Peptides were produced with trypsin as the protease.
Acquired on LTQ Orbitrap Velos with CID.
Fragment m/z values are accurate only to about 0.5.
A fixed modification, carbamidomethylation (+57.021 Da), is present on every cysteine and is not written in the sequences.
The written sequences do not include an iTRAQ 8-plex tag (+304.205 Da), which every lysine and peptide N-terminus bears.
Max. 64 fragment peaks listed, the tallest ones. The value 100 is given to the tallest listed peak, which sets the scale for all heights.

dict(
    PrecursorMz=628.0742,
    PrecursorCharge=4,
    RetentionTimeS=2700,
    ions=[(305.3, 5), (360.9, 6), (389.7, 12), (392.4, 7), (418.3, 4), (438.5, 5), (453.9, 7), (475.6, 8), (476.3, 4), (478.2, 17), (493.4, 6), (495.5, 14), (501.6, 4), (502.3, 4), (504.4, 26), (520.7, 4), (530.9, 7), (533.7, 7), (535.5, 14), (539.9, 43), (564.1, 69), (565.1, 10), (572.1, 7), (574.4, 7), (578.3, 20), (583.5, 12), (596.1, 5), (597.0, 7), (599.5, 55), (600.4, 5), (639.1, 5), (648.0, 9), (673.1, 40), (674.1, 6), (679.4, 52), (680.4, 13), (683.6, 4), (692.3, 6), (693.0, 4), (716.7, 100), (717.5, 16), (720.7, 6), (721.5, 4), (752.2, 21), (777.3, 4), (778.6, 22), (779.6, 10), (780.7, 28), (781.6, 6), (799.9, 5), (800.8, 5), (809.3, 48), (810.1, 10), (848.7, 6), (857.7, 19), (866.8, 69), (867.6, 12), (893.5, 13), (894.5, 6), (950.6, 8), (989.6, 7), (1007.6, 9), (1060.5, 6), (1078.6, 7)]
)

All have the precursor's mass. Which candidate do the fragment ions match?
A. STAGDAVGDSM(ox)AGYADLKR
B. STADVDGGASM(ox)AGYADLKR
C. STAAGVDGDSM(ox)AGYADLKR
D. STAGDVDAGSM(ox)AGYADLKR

STADVDGGASM(ox)AGYADLKR, choice B.

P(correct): 0.99
Annotation:
392.4  b1+
478.2  y10+++
493.4  b2+
504.4  b8++
535.5  y6++
539.9  b9++ or y13+++
564.1  y7++
578.3  y14+++
583.5  b10++
599.5  y8++
648.0  b11-H2O++
673.1  y9++
679.4  b4+
680.4  b4+ iso1
716.7  y10++
752.2  y11++
778.6  b5+
779.6  b5+ iso1
780.7  y12++
809.3  y13++
866.8  y14++
893.5  b6+
894.5  b6+ iso1
950.6  b7+
989.6  b8-H2O+
1007.6  b8+
1060.5  b9-H2O+
1078.6  b9+